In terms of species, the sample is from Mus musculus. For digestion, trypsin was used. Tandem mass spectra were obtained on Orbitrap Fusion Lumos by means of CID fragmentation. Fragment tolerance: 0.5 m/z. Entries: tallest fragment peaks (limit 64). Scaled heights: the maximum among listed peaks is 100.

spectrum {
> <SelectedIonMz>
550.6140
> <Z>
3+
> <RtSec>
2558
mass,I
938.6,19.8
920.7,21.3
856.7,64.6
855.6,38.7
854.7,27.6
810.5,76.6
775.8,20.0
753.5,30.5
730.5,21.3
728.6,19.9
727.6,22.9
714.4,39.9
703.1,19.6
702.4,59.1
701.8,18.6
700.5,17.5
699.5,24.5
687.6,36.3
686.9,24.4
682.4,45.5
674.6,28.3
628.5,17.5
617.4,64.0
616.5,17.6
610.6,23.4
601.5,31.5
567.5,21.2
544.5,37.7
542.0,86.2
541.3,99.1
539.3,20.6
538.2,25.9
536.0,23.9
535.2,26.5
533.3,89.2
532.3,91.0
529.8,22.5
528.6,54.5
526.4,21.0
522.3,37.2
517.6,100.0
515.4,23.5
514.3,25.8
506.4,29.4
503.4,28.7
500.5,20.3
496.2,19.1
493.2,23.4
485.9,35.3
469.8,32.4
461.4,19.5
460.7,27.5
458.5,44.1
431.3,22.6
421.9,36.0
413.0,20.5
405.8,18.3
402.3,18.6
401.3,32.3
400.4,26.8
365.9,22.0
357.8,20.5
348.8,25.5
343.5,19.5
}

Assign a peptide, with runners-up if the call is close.
KEYEGEAILWQQR (fairly confident, 90%)

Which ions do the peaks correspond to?
365.9 y5²⁺; 431.3 y3; 460.7 b8²⁺; 517.6 b9²⁺; 522.3 y8²⁺; 610.6 b10²⁺; 617.4 y4; 674.6 b11²⁺; 730.5 y5

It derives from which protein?
Protein phosphatase 1 regulatory inhibitor subunit 16B (Ppp1r16b, Q8VHQ3), residues 360 to 372.